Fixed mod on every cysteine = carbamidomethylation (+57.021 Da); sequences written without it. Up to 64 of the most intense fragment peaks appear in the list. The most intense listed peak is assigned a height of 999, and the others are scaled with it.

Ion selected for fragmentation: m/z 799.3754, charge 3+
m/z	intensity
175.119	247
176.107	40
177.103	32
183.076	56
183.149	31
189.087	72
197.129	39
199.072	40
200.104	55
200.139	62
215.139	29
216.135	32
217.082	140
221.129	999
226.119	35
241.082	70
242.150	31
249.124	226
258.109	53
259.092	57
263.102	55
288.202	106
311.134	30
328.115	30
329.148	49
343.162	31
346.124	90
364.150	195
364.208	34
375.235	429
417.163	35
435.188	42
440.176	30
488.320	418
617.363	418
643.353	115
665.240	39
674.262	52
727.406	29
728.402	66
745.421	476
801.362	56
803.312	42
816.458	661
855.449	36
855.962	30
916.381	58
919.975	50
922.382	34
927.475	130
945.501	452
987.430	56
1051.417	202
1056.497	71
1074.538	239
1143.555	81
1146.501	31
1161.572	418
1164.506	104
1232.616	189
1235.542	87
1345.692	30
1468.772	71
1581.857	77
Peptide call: TFDADDKEELASEEAQELSLR
Match probability: 99%
PTMs: none
Elemental formula: C100H158N26O42
Precursor mass error: +0.7 ppm
Intensity explained: 84%
Protein match: Eukaryotic translation initiation factor 3 subunit M (BJF96_g2009, A0AA44WRJ4)
Protein's organism: Verticillium dahliae
Matched peaks: {"y1": 175.12, "y2": 288.20, "y3": 375.24, "y4": 488.32, "y5": 617.36, "y6": 745.42, "y7": 816.46, "y8": 945.50, "y9": 1074.54, "y10": 1161.57, "y11": 1232.62, "y12": 1345.69, "b2": 249.12, "b3": 364.15, "b4": 435.19, "b6": 665.24, "b8": 922.38, "b9": 1051.42, "b10": 1164.51, "b11": 1235.54, "y6-H2O": 727.41, "y6-H2O++": 364.21, "y10-H2O": 1143.56, "b10-H2O": 1146.50, "a2": 221.13, "internal SE-CO": 189.09, "internal SE-H2O": 199.07, "internal AQ": 200.10, "internal SE": 217.08, "internal EE-H2O": 241.08, "internal QE": 258.11, "internal EE": 259.09, "internal FD": 263.10, "internal EAQ-H2O": 311.13, "internal SEE-H2O": 328.12, "internal EAQ": 329.15, "internal SEE": 346.12, "internal ASEE": 417.16}

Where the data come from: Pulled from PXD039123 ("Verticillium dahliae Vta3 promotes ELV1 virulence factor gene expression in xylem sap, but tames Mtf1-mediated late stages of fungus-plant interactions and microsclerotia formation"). The material is from Verticillium dahliae JR2. The sample: strain: JR2; material: mycelium; medium: potato dextrose medium; time: 5 days growth; extract: GFP-Trap pull-down eluate. Proteins were proteolysed with trypsin. MS/MS acquired on Q Exactive HF. The peak lists were processed by MaxQuant, which moves fragments of known charge to their 1+ m/z.